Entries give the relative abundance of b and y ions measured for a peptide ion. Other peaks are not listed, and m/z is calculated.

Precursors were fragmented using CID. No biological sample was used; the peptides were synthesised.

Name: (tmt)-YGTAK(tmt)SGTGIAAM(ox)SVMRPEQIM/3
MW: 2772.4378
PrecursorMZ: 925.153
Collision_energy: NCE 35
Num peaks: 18
612.853 2 b8²⁺
641.364 4 b9²⁺
697.906 4 b10²⁺
733.424 7 b11²⁺
768.943 6 b12²⁺
773.397 4 y6
842.461 2 b13²⁺
854.415 7 y16²⁺
897.931 4 y17²⁺
904.438 100 y7
1001.031 2 b16²⁺
1079.082 2 b17²⁺
1191.113 1 y21²⁺
1192.129 1 b19²⁺
1224.699 1 b8
1237.574 1 y10
1256.159 1 b20²⁺
1308.611 4 y11

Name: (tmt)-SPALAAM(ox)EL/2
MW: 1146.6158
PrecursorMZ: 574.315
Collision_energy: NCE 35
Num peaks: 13
261.145 19 y2
317.202 19 b1
408.180 81 y3
479.217 62 y4
485.292 38 b3
550.254 67 y5
598.376 76 b4
663.338 33 y6
669.413 100 b5
740.450 90 b6
831.428 24 y8
887.486 90 b7
1016.528 10 b8

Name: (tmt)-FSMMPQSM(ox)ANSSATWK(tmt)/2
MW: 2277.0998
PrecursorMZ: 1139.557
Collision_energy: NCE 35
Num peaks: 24
376.276 25 y1
377.239 8 b1
464.271 17 b2
562.355 17 y2
595.311 50 b3
663.403 17 y3
726.352 100 b4
734.440 17 y4
821.472 17 y5
823.404 8 b5
842.405 8 y13²⁺
907.925 8 y14²⁺
908.504 17 y6
951.463 25 b6
1022.547 17 y7
1038.495 17 b7
1093.584 33 y8
1185.530 8 b8
1240.619 8 y9
1256.568 8 b9
1327.651 8 y10
1457.642 8 b11
1552.763 67 y12
1902.839 8 b15

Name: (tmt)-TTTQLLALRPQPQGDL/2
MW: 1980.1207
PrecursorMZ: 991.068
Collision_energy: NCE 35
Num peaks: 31
331.218 2 b1
432.266 4 b2
512.283 1 y9²⁺
529.262 24 y5
533.313 2 b3
614.385 3 b9²⁺
657.320 2 y6
660.885 1 y12²⁺
661.372 10 b4
662.911 4 b10²⁺
726.940 5 b11²⁺
754.373 6 y7
774.456 13 b5
775.438 5 y14²⁺
825.962 3 y15²⁺
839.496 5 b13²⁺
868.007 10 b14²⁺
887.540 14 b6
910.474 15 y8
925.520 100 b15²⁺
958.577 39 b7
1023.558 6 y9
1071.661 9 b8
1094.595 18 y10
1207.679 9 y11
1227.762 13 b9
1320.763 6 y12
1448.822 3 y13
1452.874 5 b11
1549.926 4 b12
1650.917 5 y15

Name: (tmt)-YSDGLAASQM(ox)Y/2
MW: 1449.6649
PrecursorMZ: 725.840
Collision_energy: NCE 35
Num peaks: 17
329.117 34 y2
393.234 4 b1
457.175 11 y3
480.266 4 b2
544.207 64 y4
595.292 6 b3
615.244 32 y5
652.314 2 b4
686.281 30 y6
765.398 43 b5
836.435 47 b6
856.387 4 y8
907.472 100 b7
971.414 2 y9
994.504 28 b8
1058.446 4 y10
1122.563 45 b9

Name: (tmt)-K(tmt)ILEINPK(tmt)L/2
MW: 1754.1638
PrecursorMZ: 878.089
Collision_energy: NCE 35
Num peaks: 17
471.795 3 y6²⁺
471.823 2 b4²⁺
489.360 5 y2
528.337 2 y7²⁺
584.879 1 y8²⁺
585.387 10 b6²⁺
586.413 84 y3
587.428 58 b1
633.913 3 b7²⁺
700.456 56 y4
812.542 100 b8²⁺
813.596 56 b3
942.582 68 y6
1055.666 56 y7
1168.750 37 y8
1169.766 90 b6
1266.819 1 b7

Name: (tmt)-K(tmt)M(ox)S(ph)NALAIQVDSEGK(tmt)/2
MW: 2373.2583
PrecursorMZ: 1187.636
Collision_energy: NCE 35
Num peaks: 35
376.276 10 y1
433.297 21 y2
562.340 6 y3
587.428 17 b1
588.327 4 y9²⁺
635.835 1 b7²⁺
649.372 100 y4
692.377 3 b8²⁺
734.464 6 b2
756.406 2 b9²⁺
764.399 23 y5
863.467 22 y6
894.426 2 y14²⁺
901.462 4 b3
906.970 4 b12²⁺
971.492 3 b13²⁺
991.526 35 y7
1000.002 28 b14²⁺
1015.505 9 b4
1086.542 16 b5
1104.610 29 y8
1175.647 20 y9
1199.626 9 b6
1270.663 16 b7
1288.731 16 y10
1359.768 11 y11
1383.747 19 b8
1473.811 32 y12
1511.806 7 b9
1610.874 10 b10
1640.809 3 y13
1725.901 32 b11
1787.845 4 y14
1941.976 5 b13
1998.997 2 b14

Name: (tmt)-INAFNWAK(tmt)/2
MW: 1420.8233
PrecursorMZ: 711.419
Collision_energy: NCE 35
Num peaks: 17
343.254 47 b1
374.221 1 y4²⁺
376.276 65 y1
447.313 59 y2
457.297 66 b2
483.274 1 y6²⁺
528.334 64 b3
540.295 2 y7²⁺
633.392 75 y3
675.403 61 b4
747.435 74 y4
789.446 63 b5
894.503 96 y5
965.541 45 y6
975.525 36 b6
1046.562 42 b7
1079.583 100 y7

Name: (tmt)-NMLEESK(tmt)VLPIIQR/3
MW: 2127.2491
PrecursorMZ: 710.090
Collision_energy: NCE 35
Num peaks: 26
303.178 2 y2
344.213 10 b1
416.262 4 y3
475.254 13 b2
529.346 1 y4
588.338 12 b3
598.408 10 y8²⁺
626.398 37 y5
641.924 57 y9²⁺
645.860 47 b7²⁺
695.394 38 b8²⁺
717.380 13 b4
739.482 18 y6
751.936 100 b9²⁺
770.967 8 y11²⁺
800.463 13 b10²⁺
827.509 21 y12²⁺
838.551 14 y7
846.423 21 b5
857.005 41 b11²⁺
893.029 22 y13²⁺
913.547 19 b12²⁺
933.455 4 b6
977.576 23 b13²⁺
1389.781 1 b8
1502.865 2 b9

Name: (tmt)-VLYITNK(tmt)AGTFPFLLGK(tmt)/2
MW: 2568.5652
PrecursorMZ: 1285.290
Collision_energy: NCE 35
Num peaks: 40
376.276 8 y1
433.297 26 y2
442.323 15 b2
546.381 17 y3
576.355 1 y8²⁺
605.386 30 b3
659.465 13 y4
681.431 1 b8²⁺
709.942 1 b9²⁺
718.470 21 b4
760.466 6 b10²⁺
806.534 4 y5
819.518 22 b5
834.000 15 b11²⁺
876.035 9 y12²⁺
882.527 7 b12²⁺
903.586 100 y6
926.558 19 y13²⁺
933.561 10 b6
956.061 13 b13²⁺
983.101 16 y14²⁺
1012.603 34 b14²⁺
1050.655 38 y7
1064.632 21 y15²⁺
1069.145 20 b15²⁺
1097.656 7 b16²⁺
1121.174 46 y16²⁺
1151.703 15 y8
1208.724 76 y9
1290.819 26 b7
1361.856 54 b8
1418.877 15 b9
1519.925 37 b10
1637.019 14 y11
1666.993 63 b11
1751.062 22 y12
1764.046 2 b12
1852.110 42 y13
1911.114 11 b13
1965.194 17 y14

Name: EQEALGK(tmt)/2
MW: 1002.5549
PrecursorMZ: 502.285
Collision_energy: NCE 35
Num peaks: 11
258.108 2 b2
373.734 2 y5²⁺
376.276 12 y1
387.151 3 b3
433.297 100 y2
458.188 9 b4
546.381 22 y3
571.272 18 b5
617.418 8 y4
628.294 3 b6
746.461 5 y5

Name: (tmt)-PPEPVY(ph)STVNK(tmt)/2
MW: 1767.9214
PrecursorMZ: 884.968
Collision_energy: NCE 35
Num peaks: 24
327.223 1 b1
376.276 29 y1
424.276 1 b2
490.319 19 y2
553.318 89 b3
560.286 5 y7²⁺
589.387 14 y3
608.812 3 y8²⁺
650.371 2 b4
673.334 3 y9²⁺
690.435 8 y4
721.860 10 y10²⁺
749.440 12 b5
777.467 10 y5
992.469 6 b6
1020.496 9 y6
1079.501 2 b7
1119.565 6 y7
1180.549 4 b8
1216.618 100 y8
1279.617 9 b9
1345.660 4 y9
1393.660 19 b10
1442.713 14 y10